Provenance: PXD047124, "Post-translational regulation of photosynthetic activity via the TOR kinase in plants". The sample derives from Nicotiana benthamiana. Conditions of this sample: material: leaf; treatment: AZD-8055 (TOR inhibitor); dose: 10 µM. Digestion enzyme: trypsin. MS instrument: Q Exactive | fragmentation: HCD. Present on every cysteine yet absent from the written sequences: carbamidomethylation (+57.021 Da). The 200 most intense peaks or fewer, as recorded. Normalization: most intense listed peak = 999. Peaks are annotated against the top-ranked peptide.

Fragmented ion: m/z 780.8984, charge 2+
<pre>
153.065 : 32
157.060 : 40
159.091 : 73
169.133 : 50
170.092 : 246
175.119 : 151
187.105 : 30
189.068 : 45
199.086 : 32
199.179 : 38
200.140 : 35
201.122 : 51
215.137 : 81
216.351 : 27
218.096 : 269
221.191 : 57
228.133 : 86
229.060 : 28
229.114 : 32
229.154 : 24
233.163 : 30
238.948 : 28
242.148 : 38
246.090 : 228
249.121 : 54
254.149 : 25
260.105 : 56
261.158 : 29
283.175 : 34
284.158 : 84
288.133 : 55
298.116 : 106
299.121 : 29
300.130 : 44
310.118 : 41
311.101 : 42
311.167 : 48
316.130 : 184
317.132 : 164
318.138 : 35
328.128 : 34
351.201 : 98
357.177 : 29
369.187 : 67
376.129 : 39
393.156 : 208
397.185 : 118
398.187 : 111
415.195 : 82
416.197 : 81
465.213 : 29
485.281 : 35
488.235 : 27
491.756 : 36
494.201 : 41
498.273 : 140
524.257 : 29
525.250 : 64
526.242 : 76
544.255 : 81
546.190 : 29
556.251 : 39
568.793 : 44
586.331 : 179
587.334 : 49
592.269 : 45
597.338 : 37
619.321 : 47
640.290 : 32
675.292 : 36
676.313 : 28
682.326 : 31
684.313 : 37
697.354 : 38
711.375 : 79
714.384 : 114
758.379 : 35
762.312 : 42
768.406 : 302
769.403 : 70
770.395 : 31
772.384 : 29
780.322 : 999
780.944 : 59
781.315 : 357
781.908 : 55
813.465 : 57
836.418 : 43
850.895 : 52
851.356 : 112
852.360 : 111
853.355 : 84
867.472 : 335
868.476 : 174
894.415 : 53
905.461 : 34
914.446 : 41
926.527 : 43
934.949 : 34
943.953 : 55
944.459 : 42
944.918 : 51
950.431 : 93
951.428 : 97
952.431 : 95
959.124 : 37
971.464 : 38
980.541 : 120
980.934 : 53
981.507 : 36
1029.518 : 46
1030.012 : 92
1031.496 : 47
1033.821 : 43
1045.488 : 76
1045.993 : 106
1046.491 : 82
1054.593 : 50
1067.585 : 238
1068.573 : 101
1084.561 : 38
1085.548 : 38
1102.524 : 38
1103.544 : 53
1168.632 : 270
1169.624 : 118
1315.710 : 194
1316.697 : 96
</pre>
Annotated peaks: 351.201 y(3), 498.273 y(4), 597.338 y(5), 711.375 y(6), 768.406 y(7), 867.472 y(8), 980.541 y(9), 1067.585 y(10), 1168.632 y(11), 1315.710 y(12), 246.090 b(2), 393.156 b(3), 494.201 b(4), 229.060 b(2)-NH3, 376.129 b(3)-NH3, 676.313 b(6)-H2O, 218.096 a(2), 772.384 parent-NH3++, 769.403 y(7) isotope, 868.476 y(8) isotope
Possible peptides:
  NMFTSIVGNVFGFK [very strong, 99%]
Modified residues: none
Error: +1.0 ppm
Matched intensity: 27%
Bonds covered: 10 of 13
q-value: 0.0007
Termini: one end was not made by the enzyme